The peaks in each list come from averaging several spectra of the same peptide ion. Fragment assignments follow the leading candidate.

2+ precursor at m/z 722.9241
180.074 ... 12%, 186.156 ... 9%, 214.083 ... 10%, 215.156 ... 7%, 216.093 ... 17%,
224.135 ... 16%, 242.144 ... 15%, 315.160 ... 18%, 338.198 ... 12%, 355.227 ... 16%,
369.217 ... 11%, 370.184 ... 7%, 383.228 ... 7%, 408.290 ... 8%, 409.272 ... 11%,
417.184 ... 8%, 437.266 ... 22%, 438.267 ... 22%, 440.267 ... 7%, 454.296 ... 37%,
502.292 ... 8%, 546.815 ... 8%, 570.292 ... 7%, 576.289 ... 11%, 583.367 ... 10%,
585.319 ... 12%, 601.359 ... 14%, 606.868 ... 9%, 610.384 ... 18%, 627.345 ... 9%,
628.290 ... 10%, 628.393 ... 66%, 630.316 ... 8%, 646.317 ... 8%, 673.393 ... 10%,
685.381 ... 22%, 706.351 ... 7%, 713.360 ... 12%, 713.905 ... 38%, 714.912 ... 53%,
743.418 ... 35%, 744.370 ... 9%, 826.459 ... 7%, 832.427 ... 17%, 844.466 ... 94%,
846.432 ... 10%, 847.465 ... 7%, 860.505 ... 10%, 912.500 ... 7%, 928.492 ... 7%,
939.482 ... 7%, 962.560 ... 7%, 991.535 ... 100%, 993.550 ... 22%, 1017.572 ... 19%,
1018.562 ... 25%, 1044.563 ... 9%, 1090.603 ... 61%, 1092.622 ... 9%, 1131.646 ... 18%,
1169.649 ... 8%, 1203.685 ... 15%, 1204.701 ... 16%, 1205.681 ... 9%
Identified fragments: 224.135 [b2-H2O]; 242.144 [b2]; 338.198 [b3-NH3]; 355.227 [b3]; 437.266 [b4-NH3]; 454.296 [b4]; 601.359 [b5]; 610.384 [y6-H2O]; 628.393 [y6]; 685.381 [b6-NH3]; 713.905 [p-H2O²⁺]; 743.418 [y7]; 826.459 [y8-H2O]; 844.466 [y8]; 991.535 [y9]; 1090.603 [y10]; 1203.685 [y11]; 1204.701 [y11 isotope]
Possible identities:
* QLIVFTDPALSLK - secure
Modified residues: none
Molecular formula: C68H113N15O19
Monoisotopic mass: 1443.8337 Da
Explained intensity: 53%
Residues whose order the peaks leave open: Q1-L2, P8-K13

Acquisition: Sample from Zea mays. Precursor fragmentation: CID.